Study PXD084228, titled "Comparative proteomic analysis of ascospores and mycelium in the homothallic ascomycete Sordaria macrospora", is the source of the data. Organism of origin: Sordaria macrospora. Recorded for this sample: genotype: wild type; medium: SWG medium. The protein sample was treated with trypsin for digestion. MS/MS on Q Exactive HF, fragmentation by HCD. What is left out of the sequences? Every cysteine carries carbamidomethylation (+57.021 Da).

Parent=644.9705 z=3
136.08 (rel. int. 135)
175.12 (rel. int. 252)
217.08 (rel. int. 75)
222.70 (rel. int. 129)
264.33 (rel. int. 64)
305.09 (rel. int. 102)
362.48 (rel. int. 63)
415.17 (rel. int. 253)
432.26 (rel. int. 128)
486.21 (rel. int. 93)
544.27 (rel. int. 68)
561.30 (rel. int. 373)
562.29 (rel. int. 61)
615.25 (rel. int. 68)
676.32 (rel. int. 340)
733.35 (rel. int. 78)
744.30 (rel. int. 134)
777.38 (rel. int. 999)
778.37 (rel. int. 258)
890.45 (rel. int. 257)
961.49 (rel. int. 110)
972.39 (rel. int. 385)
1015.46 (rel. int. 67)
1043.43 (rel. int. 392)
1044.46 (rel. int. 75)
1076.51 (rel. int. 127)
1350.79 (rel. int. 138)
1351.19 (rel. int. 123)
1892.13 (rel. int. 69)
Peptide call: YNHAEELDAITDEKER, probability 0.99
Elemental formula: C81H125N23O32
Bond coverage: 12 of 15
Source protein: Carbonic anhydrase (cas1, C1L335)
Residues: 132-147
Residues the ladder does not order: Y1-H3, K14-E15
Identified fragments: [(175.12, "y1+"), (432.26, "y3+"), (561.30, "y4+"), (676.32, "y5+"), (777.38, "y6+"), (890.45, "y7+"), (961.49, "y8+"), (1076.51, "y9+"), (415.17, "b3+"), (486.21, "b4+"), (615.25, "b5+"), (744.30, "b6+"), (972.39, "b8+"), (1043.43, "b9+"), (544.27, "y4-NH3+"), (217.08, "int TD"), (136.08, "Imm-Y")]